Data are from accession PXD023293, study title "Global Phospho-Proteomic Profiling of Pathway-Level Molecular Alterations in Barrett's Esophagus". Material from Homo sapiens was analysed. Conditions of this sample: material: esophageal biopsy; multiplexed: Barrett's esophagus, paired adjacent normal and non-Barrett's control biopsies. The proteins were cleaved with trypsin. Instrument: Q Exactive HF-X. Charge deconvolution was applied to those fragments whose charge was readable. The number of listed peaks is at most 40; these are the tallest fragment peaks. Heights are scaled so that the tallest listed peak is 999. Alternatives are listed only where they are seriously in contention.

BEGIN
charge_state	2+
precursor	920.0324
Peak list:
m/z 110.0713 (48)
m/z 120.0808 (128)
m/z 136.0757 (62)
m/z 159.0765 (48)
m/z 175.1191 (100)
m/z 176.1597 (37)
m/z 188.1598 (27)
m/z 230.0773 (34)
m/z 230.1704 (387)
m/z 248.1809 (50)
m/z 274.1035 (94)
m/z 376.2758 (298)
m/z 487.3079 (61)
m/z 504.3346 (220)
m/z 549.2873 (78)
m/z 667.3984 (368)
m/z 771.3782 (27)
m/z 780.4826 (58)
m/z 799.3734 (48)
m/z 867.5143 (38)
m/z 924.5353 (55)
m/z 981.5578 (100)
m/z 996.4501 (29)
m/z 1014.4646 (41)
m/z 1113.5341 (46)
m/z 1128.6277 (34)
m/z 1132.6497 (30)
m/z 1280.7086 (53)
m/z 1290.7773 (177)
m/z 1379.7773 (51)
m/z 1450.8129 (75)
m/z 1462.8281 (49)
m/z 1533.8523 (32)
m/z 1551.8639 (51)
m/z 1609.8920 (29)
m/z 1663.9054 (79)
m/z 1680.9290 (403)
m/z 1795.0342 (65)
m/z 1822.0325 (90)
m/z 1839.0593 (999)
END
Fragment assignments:
175.1191,y(1) +R
1290.7773,y(9)
1462.8281,y(11) +GD
549.2873,b(3) +[TMT6plex]-FGD
1280.7086,b(7)
1379.7773,b(8) +V
1450.8129,b(9) +A
1551.8639,b(10) +T
1533.8523,b(10)-18
1839.0593,p
120.0808,Imm-F
230.1704,tag ion
What it could be:
1. [TMT6plex]-FGDK[TMT6plex]LC[Carbamidomethyl]TVATLR, firm
Molecular formula: C76[13C]8H141N19[15N]2O22S | Calculated mass: 1838.0490 Da | Share of listed intensity explained: 46% | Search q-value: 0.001 | Protein match: Albumin (ALB, P02768) | Position in protein: 94-105 | Protein's organism: Homo sapiens | Measured neutral mass: 1838.050 Da